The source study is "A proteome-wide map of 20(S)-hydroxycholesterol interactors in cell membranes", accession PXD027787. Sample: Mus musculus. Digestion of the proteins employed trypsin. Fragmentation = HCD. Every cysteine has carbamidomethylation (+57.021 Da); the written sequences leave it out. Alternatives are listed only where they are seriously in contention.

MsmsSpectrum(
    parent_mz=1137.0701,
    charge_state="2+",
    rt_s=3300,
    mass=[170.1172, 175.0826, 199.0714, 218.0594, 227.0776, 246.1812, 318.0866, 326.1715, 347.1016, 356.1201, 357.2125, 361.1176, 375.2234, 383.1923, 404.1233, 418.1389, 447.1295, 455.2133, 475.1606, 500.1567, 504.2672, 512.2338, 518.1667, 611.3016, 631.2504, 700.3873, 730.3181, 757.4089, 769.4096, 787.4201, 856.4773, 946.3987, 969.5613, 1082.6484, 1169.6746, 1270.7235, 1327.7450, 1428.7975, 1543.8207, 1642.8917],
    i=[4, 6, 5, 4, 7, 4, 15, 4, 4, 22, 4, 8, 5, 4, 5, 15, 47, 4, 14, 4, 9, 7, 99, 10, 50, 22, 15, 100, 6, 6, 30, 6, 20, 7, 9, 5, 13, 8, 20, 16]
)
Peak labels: y_2 +VK = 246.1812, y_3 +E = 375.2234, y_4 +E = 504.2672, y_6 +PV = 700.3873, y_7 +G = 757.4089, y_8 +V = 856.4773, y_9 +L = 969.5613, y_10 +L = 1082.6484, y_11 +S = 1169.6746, y_12 +T = 1270.7235, y_13 +G = 1327.7450, y_14 +T = 1428.7975, y_15 +D = 1543.8207, y_16 +V = 1642.8917, b_3 +[+43.0058]-GGC = 318.0866, b_4 +E = 447.1295, b_5 +A = 518.1667, b_6 +I = 631.2504, b_7 +V = 730.3181, b_9 +DT = 946.3987, y_3-H2O = 357.2125, b_5-H2O = 500.1567, internal GC = 218.0594, internal PVE = 326.1715, internal GCE = 347.1016, internal CEA = 361.1176, internal GPVE = 383.1923, internal GCEA = 418.1389, internal PVEE = 455.2133
Sequences that fit:
  [+43.0058]-GGCEAIVDTGTSLLVGPVEEVK, probability 0.90
Modified residues: carbamylation on the N-terminus; Chemical formula: C96H161N25O36S; Monoisotopic mass: 2272.1257 Da; Error: -0.0 ppm; Explained intensity: 86%; Backbone bonds with an ion: 17 of 21; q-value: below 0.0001; Observed mass: 2272.126 Da